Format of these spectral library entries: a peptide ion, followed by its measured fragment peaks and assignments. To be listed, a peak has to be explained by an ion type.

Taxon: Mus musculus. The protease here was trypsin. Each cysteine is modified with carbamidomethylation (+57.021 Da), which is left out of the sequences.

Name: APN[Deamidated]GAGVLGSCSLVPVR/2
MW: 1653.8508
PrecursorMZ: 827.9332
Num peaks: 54
141.10 27 a2
169.10 12 b2
175.12 18 y1
185.09 3 PN[Deamidated]-28 internal
213.09 22 PN[Deamidated] internal
228.13 3 AGV internal
244.09 4 N[Deamidated]GA internal
257.16 4 y2-17
266.11 5 b3-18
270.11 18 PN[Deamidated]G internal
284.12 13 b3
285.16 4 GAGV internal
301.12 5 N[Deamidated]GAG internal
313.15 10 a4
323.14 4 b4-18
341.14 29 b4
354.22 9 y3-17
371.24 77 y3
384.19 23 a5
394.17 3 b5-18
398.17 7 PN[Deamidated]GAG internal
412.18 15 b5
441.21 5 a6
451.19 3 b6-18
469.21 9 b6
470.31 10 y4
497.23 14 PN[Deamidated]GAGV internal
540.28 27 a7
550.26 10 b7-18
568.27 24 b7
583.40 3 y5
653.36 6 a8
663.34 4 b8-18
670.43 7 y6
681.36 8 b8
792.41 7 y16(2+)
792.92 7 y16(2+)+i
807.40 2 b10-18
818.92 4 prec-18(2+)
819.43 7 prec-17(2+)
830.45 10 y7
917.48 14 y8
956.49 2 y9-18
974.51 100 y9
1069.57 3 y10-18
1087.59 96 y10
1167.55 2 b13-18
1186.66 17 y11
1243.68 59 y12
1266.61 2 b14-18
1284.63 5 b14
1314.73 9 y13
1371.75 15 y14
1486.77 13 y15
Confidence: confident

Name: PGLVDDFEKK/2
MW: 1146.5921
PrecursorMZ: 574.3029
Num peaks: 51
102.06 4 Imm-E
120.08 14 Imm-F
127.09 17 a2
129.10 67 y1-18
130.09 17 y1-17
143.12 9 GL-28 internal
147.11 27 y1
155.08 100 b2
171.11 5 GL internal
185.17 6 LV-28 internal
213.16 3 LV internal
235.11 3 DF-28 internal
240.13 16 EK-18 internal
240.17 12 a3
257.20 6 y2-18
258.14 5 EK internal
258.18 3 y2-17
263.10 3 DF internal
268.17 59 b3
275.21 32 y2
277.12 6 FE internal
330.13 3 VDD internal
339.24 18 a4
367.23 13 b4
378.13 5 DDF internal
386.24 6 y3-18
392.14 3 DFE internal
404.25 10 y3
440.72 3 y7(2+)
477.20 3 VDDF internal
482.26 17 b5
497.26 5 y8(2+)
507.17 9 DDFE internal
525.78 11 y9(2+)
551.32 21 y4
579.27 4 b6-18
597.29 13 b6
666.34 27 y5
744.35 2 b7
763.36 4 y6-18
781.37 52 y6
845.40 2 a8
862.42 6 y7-18
863.42 3 y7-17
873.39 9 b8
880.44 56 y7
993.52 26 y8
1001.49 6 b9
1032.54 6 y9-18
1033.51 7 y9-17
1050.55 76 y9
Confidence: confident

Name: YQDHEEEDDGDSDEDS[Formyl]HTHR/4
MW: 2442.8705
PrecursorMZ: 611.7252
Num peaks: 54
102.05 11 Imm-E
110.07 10 Imm-H
136.08 100 Imm-Y
145.06 3 DG-28 internal
173.05 5 DG internal
175.07 4 DS-28 internal
175.12 26 y1
185.05 3 DS-18 internal
203.07 8 DS internal
225.10 4 DH-28 internal
227.07 3 ED-18 internal
245.08 4 ED internal
253.09 10 DH internal
288.08 4 DDG internal
292.13 6 b2
312.18 13 y2
324.15 5 y5-18(2+)
333.16 3 y5(2+)
337.13 4 b5(2+)
364.12 6 DHE-18 internal
382.13 4 DHE internal
390.67 3 y6(2+)
401.65 5 b6(2+)
413.23 15 y3
446.19 9 y7-18(2+)
455.19 9 y7(2+)
511.18 4 DHEE internal
512.70 11 y8(2+)
523.69 4 b8(2+)
544.22 5 b4
547.22 6 y9-18(2+)
550.29 4 y4
556.22 26 y9(2+)
613.73 7 y10(2+)
633.24 6 y11-18(2+)
633.74 4 y11-17(2+)
642.24 14 y11(2+)
665.31 7 y5
673.26 4 b5
679.92 3 y17(3+)
690.76 4 y12-18(2+)
699.76 7 y12(2+)
748.26 5 y13-18(2+)
748.77 5 y13-17(2+)
757.27 5 y13(2+)
768.26 3 b13(2+)
780.34 13 y6
802.30 8 b6
812.79 3 y14-18(2+)
909.37 8 y7
931.35 4 b7
1024.41 5 y8
1046.37 5 b8
1111.43 4 y9
Confidence: fairly confident